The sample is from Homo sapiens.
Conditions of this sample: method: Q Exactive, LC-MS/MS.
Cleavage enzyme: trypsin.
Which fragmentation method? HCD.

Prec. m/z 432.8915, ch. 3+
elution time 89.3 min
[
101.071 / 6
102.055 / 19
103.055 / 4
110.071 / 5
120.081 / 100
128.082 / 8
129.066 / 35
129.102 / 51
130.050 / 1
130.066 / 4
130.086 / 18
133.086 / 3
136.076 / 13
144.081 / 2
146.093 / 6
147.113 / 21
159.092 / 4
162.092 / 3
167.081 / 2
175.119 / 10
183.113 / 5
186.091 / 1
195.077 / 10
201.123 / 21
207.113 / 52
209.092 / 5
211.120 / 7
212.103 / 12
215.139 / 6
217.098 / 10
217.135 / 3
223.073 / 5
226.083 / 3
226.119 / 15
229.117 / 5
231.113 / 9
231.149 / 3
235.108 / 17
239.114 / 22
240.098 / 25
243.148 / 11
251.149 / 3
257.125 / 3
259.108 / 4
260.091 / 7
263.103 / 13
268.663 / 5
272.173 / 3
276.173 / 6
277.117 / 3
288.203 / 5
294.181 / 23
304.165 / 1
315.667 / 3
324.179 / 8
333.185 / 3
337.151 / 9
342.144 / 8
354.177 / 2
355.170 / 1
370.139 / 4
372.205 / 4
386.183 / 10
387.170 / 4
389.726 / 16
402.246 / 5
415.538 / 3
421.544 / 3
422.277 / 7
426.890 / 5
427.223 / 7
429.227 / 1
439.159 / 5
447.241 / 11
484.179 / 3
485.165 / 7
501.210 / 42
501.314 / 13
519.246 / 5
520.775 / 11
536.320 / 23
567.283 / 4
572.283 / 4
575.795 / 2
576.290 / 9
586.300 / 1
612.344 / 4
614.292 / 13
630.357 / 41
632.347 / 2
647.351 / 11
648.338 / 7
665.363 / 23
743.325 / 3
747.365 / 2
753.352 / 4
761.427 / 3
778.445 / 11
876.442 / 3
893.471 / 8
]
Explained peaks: y1 +K 147.113, y2 +F 294.181, y3 +K 422.277, y4 +N 536.320, y4^2 268.663, y5 +E 665.363, y5^2 333.185, y6 +L 778.445, y6^2 389.726, y7 +D 893.471, y7^2 447.241, y8^2 +F 520.775, b2 +QQ 257.125, y1-H2O 129.102, y1-NH3 130.086, y2-H2O 276.173, y5-H2O 647.351, y5-NH3 648.338, y5-H2O^2 324.179, y6-NH3 761.427, y7-NH3 876.442, y9-H2O^2 575.795, y9-NH3^2 576.290, b2-H2O 239.114, b2-NH3 240.098, b3-H2O 386.183, b3-NH3 387.170, b4-H2O 501.210, b5-H2O 614.292, a1 101.071, precursor-H2O^3 426.890, int(DL-CO) 201.123, int(DL) 229.117, int(FD-CO) 235.108, int(NK) 243.148, int(FD) 263.103, immonium E 102.055, immonium F 120.081, precursor-H2O^3 13C 427.223
Sequences that fit: {"QQFDLENKFK": 0.99}
Mods: none
Molecular formula: C59H89N15O18
Mass error: +1.3 ppm
Intensity explained: 59%
Protein: Phosphoglucomutase-1 (PGM1, P36871)
Protein's organism: Homo sapiens
Neutral mass: 1295.653 Da